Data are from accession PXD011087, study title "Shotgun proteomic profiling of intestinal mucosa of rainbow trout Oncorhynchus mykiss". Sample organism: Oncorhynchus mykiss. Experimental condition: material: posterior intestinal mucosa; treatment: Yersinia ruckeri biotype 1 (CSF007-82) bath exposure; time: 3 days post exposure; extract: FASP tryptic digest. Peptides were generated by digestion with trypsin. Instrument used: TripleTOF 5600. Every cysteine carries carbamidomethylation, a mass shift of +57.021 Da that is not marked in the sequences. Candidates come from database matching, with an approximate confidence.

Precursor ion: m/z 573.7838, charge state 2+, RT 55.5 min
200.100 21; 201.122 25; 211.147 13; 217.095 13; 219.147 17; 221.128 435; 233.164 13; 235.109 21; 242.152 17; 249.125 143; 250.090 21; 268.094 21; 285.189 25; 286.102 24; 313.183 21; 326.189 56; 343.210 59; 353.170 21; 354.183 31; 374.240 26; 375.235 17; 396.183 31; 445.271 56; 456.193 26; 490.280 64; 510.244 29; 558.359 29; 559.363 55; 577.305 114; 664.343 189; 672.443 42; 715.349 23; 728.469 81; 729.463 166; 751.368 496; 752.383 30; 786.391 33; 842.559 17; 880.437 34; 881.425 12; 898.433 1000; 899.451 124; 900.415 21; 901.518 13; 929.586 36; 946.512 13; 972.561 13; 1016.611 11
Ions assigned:
| m/z | ion |
|---|---|
| 343.210 | y3 |
| 490.280 | y4 |
| 577.305 | y5 |
| 664.343 | y6 |
| 751.368 | y7 |
| 898.433 | y8 |
| 249.125 | b2 |
| 326.189 | y3-NH3 |
| 880.437 | y8-H2O |
| 881.425 | y8-NH3 |
| 221.128 | a2 |
| 235.109 | FS internal |
Assignment: TFFSSSFPAR
Estimated probability: 0.99
Elemental formula: C54H75N13O15 | Calculated mass: 1145.5506 Da | Matched intensity: 69% | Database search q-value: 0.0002 | Protein's organism: Oncorhynchus mykiss | Order not shown by the fragments: T1-F2, P8-R10